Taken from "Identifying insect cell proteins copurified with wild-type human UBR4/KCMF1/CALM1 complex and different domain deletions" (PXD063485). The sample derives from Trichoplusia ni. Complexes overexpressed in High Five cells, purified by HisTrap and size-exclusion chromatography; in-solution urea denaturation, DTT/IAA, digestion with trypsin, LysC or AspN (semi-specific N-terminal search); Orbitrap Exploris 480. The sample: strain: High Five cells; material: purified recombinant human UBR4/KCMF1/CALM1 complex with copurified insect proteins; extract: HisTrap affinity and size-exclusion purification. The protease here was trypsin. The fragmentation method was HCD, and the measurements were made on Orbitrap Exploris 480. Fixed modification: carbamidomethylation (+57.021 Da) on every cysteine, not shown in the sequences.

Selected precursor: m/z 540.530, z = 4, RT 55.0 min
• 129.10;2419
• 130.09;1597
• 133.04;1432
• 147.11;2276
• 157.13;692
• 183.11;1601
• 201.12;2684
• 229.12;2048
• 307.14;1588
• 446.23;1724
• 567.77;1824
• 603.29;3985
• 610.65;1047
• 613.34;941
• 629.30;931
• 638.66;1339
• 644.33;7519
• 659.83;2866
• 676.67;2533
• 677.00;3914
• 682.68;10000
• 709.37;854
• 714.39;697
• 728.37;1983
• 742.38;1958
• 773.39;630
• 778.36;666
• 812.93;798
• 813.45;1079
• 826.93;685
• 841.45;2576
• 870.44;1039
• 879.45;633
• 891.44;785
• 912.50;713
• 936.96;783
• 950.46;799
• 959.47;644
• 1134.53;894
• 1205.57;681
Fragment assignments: 129.10 = y1-H2O; 130.09 = y1-NH3; 133.04 = immonium C(cam); 147.11 = y1; 201.12 = a2; 229.12 = b2; 307.14 = y2; 446.23 = y7^2+; 567.77 = y9^2+; 603.29 = y10^2+; 610.65 = y16^3+; 644.33 = y17^3+; 659.83 = y11^2+; 682.68 = y18^3+; 709.37 = y12^2+; 714.39 = a7; 742.38 = b7; 773.39 = y14^2+; 778.36 = y6; 841.45 = b8; 891.44 = y7; 1134.53 = y9; 1205.57 = y10
Best hit: LDTQRGAVLANELRNNSCK, probability 0.99
Calculated monoisotopic mass: 2158.0913 Da | Intensity explained: 71% | Cleavages seen: 12 of 18 | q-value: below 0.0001 | Protein: Eukaryotic translation initiation factor 3 subunit D (LOC113492047, A0A7E5VA16) | Measured neutral mass: 2158.091 Da